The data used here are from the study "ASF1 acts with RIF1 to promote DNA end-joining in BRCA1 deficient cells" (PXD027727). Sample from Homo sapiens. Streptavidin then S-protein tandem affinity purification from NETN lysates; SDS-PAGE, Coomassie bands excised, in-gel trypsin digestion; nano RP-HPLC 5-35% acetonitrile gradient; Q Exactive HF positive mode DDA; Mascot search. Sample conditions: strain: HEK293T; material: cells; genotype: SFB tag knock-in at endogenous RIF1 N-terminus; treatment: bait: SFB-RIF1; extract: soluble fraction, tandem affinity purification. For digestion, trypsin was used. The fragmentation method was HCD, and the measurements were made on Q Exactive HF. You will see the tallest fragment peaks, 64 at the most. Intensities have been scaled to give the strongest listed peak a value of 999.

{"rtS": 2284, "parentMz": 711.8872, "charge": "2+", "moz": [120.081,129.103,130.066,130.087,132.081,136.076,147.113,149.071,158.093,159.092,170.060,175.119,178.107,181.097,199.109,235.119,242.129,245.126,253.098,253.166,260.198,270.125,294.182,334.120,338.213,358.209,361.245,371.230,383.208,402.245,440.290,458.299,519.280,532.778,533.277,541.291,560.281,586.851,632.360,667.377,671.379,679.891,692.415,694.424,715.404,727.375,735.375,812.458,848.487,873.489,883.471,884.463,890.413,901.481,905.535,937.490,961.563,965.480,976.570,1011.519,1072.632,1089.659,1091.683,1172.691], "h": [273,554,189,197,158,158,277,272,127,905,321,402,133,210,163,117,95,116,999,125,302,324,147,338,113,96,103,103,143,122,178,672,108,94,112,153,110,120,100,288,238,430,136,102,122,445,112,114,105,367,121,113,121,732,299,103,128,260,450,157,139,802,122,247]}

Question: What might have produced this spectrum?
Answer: WM(ox)LAGRPHPTLK
Reliability: confident, 99%
Close rivals: none close

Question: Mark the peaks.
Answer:
- 159.092: W immonium
- 1089.659: y10
- 901.481: b8-64
- 458.299: y4
- 129.103: y1-18
- 976.570: y9
- 679.891: prec-64^2
- 334.120: b2
- 270.125: b2-64
- 260.198: y2
- 905.535: y8
- 147.113: y1
- 965.480: b8
- 1172.691: y11-64
- 130.087: y1-17
- 440.290: y4-18
- 383.208: b3-64
- 1072.632: y10-17
- 692.415: y6
- 937.490: a8
- 361.245: y3

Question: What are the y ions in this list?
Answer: y1, y2, y3, y4, y6, y8, y9 and y10.